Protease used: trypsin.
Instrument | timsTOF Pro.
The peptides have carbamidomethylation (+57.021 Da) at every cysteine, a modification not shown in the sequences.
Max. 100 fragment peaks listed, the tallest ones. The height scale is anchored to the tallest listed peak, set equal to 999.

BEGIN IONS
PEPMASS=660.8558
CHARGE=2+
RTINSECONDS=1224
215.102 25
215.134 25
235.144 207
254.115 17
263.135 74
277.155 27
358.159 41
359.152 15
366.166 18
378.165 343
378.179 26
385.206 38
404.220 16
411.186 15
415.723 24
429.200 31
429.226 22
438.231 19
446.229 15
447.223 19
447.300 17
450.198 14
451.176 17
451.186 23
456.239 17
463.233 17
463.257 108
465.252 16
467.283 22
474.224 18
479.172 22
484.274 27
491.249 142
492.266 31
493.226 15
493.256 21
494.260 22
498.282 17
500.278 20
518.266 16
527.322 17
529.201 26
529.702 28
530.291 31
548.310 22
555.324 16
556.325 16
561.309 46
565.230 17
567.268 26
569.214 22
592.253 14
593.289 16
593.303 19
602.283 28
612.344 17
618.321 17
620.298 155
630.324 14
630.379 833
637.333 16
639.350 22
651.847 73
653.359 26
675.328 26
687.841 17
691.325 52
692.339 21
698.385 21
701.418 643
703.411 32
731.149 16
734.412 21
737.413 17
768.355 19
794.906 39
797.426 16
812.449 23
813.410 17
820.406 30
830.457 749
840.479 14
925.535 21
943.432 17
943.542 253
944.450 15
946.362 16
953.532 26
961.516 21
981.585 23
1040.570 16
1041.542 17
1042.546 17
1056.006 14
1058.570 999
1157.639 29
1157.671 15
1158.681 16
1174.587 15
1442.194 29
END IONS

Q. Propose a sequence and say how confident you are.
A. YVDLEAPSSLVK [99%]

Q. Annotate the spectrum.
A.
ion	m/z
y(10)	1058.570
y(6)	630.379
y(8)	830.457
y(7)	701.418
b(3)	378.165
y(9)	943.542
a(2)	235.144
b(4)	491.249
a(4)	463.257
b(2)	263.135
p-H2O(2+)	651.847
b(6)	691.325
int(DLE)	358.159
int(PSSL)	385.206
int(DLEA)	429.200
y(11)	1157.639
b(5)-H2O	602.283
int(PSSLV)	484.274
int(VD)	215.102
y(8)-H2O	812.449
y(9)-H2O	925.535
y(10)-NH3 iso1	1042.546
y(10)-NH3	1041.542
b(11)	1174.587

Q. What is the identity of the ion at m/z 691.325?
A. m/z 691.325 is labelled b(6), which refers to the first 6 residues (YVDLEA), charge 1+.

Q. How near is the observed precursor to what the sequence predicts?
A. The deviation from the calculated m/z of 660.8559 is -0.2 ppm.